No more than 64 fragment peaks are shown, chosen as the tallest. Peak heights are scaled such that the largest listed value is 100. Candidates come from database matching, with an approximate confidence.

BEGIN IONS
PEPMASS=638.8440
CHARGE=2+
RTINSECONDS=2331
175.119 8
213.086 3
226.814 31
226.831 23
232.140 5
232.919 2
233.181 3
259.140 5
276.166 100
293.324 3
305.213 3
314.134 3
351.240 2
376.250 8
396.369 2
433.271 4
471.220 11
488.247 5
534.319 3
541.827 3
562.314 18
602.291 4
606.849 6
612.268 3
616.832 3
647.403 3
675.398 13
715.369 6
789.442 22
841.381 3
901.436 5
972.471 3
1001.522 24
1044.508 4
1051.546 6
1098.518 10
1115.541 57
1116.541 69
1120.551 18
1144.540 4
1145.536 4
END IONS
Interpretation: (tmtpro)-AGQ(deam)LNPDTR [0.50]; or (tmtpro)-AGQ(deam)INPDTR [0.50]
These differ only by I and L, which have the same mass.
Interpreted peaks (top candidate):
mz,ion
175.119,y(1)
213.086,int. PD
259.140,y(2)-NH3
276.166,y(2)
305.213,whole tag
314.134,int. PDT
376.250,b(1)
433.271,b(2)
471.220,y(4)-NH3
488.247,y(4)
534.319,a(3)
562.314,b(3)
602.291,y(5)
647.403,a(4)
675.398,b(4)
715.369,y(6)
789.442,b(5)
901.436,y(8)
1001.522,b(7)

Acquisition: Proteolysis was carried out with trypsin. MS/MS acquired on Orbitrap Fusion Lumos.